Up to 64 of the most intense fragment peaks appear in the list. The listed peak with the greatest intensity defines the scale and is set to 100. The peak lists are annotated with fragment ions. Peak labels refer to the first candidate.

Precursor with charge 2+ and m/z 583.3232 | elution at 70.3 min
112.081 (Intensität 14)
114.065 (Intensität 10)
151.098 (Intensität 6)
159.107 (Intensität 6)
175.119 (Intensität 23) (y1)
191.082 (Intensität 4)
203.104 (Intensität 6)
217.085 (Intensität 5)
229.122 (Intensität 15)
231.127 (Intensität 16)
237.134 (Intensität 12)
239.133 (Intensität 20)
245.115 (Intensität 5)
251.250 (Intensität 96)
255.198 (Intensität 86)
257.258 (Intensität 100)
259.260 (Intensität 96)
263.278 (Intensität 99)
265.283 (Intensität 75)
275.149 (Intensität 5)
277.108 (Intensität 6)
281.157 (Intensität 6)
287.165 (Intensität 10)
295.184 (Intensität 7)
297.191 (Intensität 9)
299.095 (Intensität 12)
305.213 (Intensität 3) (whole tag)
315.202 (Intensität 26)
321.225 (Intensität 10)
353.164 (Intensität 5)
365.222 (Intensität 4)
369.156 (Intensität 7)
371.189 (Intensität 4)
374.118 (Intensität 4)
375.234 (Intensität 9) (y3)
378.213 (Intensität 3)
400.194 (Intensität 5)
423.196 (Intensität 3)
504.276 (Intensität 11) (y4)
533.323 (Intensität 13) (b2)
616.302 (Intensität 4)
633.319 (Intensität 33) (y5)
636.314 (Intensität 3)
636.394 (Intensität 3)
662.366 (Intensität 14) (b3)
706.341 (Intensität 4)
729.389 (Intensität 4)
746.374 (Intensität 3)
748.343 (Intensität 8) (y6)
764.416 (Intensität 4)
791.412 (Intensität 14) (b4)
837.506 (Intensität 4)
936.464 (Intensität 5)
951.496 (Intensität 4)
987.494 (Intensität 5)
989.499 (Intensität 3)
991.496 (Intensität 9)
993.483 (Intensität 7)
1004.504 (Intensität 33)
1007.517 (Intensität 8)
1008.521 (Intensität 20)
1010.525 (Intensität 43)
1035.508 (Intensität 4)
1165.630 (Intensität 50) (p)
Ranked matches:
#1 (tmtpro)-LDEEISR	75%
Observed mass: 1164.632 Da

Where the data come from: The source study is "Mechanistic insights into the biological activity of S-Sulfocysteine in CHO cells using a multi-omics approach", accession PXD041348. The sample under study is from Cricetulus griseus. Experimental condition: run type: fraction series; strain: CHO-K1 GS; material: cells; extract: tryptic peptides, high pH reversed-phase fraction; fraction: fraction 1. The protease used was trypsin. Analysis was carried out on timsTOF Pro.